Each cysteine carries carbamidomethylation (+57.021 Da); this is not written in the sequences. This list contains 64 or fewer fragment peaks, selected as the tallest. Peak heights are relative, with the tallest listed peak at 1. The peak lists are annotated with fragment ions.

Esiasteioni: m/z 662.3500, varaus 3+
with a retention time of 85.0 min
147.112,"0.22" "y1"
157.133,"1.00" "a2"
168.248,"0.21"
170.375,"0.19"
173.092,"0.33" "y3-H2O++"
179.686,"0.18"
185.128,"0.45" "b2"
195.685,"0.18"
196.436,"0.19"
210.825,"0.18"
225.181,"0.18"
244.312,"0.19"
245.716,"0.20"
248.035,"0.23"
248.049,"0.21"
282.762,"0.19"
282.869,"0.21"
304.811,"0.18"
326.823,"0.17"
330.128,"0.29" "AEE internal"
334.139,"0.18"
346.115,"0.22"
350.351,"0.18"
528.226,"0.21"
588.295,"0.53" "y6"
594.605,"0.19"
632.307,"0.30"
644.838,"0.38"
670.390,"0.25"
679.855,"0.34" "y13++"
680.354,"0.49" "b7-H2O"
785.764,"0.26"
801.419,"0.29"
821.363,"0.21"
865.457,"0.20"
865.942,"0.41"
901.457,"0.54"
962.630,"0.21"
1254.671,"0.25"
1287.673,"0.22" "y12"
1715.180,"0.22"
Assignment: ALAEELAPERGFLPAGSEK
Probability: 0.90
Alternative assignments: none
PTMs: none | Error: +0.8 ppm | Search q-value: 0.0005 | Precursor neutral mass: 1984.028 Da | Order not shown by the fragments: A1-L2, A3-L6, P8-L13, P14-E18

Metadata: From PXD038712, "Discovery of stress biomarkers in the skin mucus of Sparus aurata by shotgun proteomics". Source organism: Sparus aurata. Experimental condition: material: skin mucus; treatment: hypoxia. Enzyme: trypsin. Acquisition was done on Q Exactive.